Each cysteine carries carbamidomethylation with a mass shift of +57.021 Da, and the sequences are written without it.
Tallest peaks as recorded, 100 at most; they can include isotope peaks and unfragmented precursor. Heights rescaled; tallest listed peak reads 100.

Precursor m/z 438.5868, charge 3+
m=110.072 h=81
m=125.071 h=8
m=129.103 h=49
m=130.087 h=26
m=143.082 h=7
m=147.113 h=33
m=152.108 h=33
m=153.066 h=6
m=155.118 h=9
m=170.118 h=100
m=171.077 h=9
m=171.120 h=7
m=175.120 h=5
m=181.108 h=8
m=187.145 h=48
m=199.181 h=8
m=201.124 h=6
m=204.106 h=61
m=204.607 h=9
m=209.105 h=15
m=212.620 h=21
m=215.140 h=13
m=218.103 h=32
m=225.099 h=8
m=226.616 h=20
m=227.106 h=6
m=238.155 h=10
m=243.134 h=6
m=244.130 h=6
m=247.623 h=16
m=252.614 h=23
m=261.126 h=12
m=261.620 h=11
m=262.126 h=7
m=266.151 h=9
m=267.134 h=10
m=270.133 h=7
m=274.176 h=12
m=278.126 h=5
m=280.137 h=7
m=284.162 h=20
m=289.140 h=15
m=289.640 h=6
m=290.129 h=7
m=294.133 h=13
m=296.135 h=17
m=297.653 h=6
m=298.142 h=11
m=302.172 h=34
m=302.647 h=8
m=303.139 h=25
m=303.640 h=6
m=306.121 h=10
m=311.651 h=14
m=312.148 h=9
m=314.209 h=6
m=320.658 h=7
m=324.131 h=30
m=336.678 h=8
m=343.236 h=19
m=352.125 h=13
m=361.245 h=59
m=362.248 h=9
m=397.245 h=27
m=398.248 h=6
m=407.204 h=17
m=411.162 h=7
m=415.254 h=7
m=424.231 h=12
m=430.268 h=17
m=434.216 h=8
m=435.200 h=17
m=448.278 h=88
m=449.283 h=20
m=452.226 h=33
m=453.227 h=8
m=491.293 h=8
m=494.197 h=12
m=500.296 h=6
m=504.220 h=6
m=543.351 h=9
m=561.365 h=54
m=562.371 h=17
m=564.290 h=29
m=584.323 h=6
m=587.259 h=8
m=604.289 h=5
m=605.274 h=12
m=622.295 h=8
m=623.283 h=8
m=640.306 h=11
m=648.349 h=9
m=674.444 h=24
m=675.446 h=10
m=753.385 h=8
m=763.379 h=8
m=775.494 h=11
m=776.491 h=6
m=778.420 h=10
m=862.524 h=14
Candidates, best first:
  KDAHSTLLSK(hib)K: 0.90
PTMs: hydroxyisobutyrylation on K10; Formula: C57H100N16O19; Error: +2.7 ppm; Intensity explained: 64%; Bond coverage: 9 of 10; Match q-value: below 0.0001; Species: Mus musculus
Peak labels: 147.11 y1; 361.25 y2; 448.28 y3; 561.37 y4; 674.44 y5; 775.49 y6; 862.52 y7; 500.30 y8++; 244.13 b2; 452.23 b4; 226.62 b4++; 270.13 b5++; 640.31 b6; 320.66 b6++; 753.39 b7; 584.32 b10++; 129.10 y1-H2O; 130.09 y1-NH3; 343.24 y2-H2O; 430.27 y3-H2O; 543.35 y4-H2O; 491.29 y8-H2O++; 227.11 b2-NH3; 298.14 b3-NH3; 434.22 b4-H2O; 435.20 b4-NH3; 218.10 b4-NH3++; 261.13 b5-H2O++; 261.62 b5-NH3++; 622.30 b6-H2O; 623.28 b6-NH3; 311.65 b6-H2O++; 424.23 a4; 181.11 int AH-CO; 187.15 int TL-CO; 201.12 int LS; 209.11 int AH; 215.14 int TL; 225.10 int HS; 274.18 int SK(hib)-CO; 278.13 int AHS-H2O; 284.16 int SK(hib)-H2O; 296.14 int AHS; 302.17 int SK(hib); 314.21 int LLS; 324.13 int DAH; 397.25 int LSK(hib)-H2O; 411.16 int DAHS; 415.25 int LSK(hib); 110.07 imm. H; 362.25 y2 iso1; 398.25 int LSK(hib)-H2O iso1; 449.28 y3 iso1; 453.23 b4 iso1; 562.37 y4 iso1; 675.45 y5 iso1; 776.49 y6 iso1

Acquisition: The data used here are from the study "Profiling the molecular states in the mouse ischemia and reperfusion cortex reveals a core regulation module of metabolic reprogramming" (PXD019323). Source species: Mus musculus. Proteolytic enzyme: trypsin. Fragmentation was carried out by HCD, with Q Exactive Plus as the instrument.